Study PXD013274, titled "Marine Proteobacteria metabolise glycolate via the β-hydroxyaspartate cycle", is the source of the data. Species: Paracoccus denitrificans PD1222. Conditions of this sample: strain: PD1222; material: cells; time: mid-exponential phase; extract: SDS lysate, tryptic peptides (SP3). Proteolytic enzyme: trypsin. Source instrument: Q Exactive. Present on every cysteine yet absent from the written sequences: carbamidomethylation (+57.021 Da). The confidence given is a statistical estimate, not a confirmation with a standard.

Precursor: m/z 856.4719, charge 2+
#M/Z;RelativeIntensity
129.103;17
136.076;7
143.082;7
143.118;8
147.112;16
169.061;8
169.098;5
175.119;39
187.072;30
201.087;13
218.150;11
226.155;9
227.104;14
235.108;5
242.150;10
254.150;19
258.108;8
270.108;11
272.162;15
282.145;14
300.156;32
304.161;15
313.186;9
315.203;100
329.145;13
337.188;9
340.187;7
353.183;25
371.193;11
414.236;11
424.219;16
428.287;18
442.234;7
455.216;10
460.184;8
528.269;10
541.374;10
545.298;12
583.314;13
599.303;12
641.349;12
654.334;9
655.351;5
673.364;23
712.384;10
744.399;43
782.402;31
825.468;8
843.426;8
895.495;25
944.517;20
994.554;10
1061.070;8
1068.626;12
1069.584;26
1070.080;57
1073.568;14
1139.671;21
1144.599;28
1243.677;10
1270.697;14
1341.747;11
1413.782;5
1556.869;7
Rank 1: EGIAAMADADLILIPAK [0.99]
Modified residues: none | Molecular formula: C76H130N18O24S | Precursor error: +3.9 ppm | Matched intensity: 40% | Bonds covered: 11 of 16 | Protein match: Precorrin-6A synthase [deacetylating] (Pden_2542, A1B535) | Residues: 20-36 | Neutral mass: 1710.929 Da | Residues the ladder does not order: E1-G2, D8-I12
Peak labels:
y1-H2O: 129.10
y1: 147.11
b2-H2O: 169.06
b2: 187.07
y2: 218.15
int GIA: 242.15
int ADA: 258.11
a3: 272.16
b3-H2O: 282.15
b3: 300.16
int GIAA: 313.19
y3: 315.20
b4-H2O: 353.18
b4: 371.19
a5: 414.24
b5-H2O: 424.22
y4: 428.29
b5: 442.23
y5: 541.37
y10: 1068.63
y11: 1139.67
y13: 1341.75